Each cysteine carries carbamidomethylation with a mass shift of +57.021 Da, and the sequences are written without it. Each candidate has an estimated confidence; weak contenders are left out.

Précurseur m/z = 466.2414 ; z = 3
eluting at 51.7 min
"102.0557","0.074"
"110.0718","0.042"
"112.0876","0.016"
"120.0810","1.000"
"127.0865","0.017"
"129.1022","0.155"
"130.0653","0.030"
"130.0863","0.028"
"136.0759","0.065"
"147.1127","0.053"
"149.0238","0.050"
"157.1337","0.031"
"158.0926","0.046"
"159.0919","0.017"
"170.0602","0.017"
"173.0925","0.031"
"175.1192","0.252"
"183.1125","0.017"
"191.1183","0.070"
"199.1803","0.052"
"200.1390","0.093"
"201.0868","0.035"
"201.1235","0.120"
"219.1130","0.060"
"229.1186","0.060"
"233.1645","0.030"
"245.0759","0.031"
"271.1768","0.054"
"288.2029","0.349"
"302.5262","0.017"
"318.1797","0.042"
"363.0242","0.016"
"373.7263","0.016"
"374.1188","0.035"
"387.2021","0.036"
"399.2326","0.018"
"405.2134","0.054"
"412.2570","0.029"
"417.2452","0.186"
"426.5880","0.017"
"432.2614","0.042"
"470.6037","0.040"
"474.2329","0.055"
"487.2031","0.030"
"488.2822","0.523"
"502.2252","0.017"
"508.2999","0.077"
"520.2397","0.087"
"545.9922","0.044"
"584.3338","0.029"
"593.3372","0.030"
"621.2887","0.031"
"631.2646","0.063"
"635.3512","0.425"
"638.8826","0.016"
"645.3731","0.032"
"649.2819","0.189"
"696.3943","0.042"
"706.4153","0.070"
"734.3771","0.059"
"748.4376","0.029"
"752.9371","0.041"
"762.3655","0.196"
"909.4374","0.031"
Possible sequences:
* EFEDKLFAEIR | 99%
PTMs: none
Molecular formula: C64H97N15O20
Precursor error: -0.8 ppm
Backbone bonds with an ion: 6 of 10
Neutral mass: 1395.702 Da
Residues whose order the peaks leave open: E1-K5
Ions assigned: 102.0557 is a1, 112.0876 is Imm-R-NH3, 120.0810 is Imm-F, 158.0926 is y1-NH3, 173.0925 is internal AE-CO, 175.1192 is y1, 191.1183 is internal FA-CO, 201.0868 is internal AE, 219.1130 is internal FA, 245.0759 is internal ED, 271.1768 is y2-NH3, 288.2029 is y2, 318.1797 is y5^2, 399.2326 is y3-H2O, 417.2452 is y3, 488.2822 is y4, 520.2397 is internal FEDK, 621.2887 is a5, 635.3512 is y5, 649.2819 is b5, 734.3771 is a6, 748.4376 is y6, 762.3655 is b6, 909.4374 is b7

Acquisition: Enzymatic digestion was performed using trypsin. The mass spectrometer was Q Exactive HF.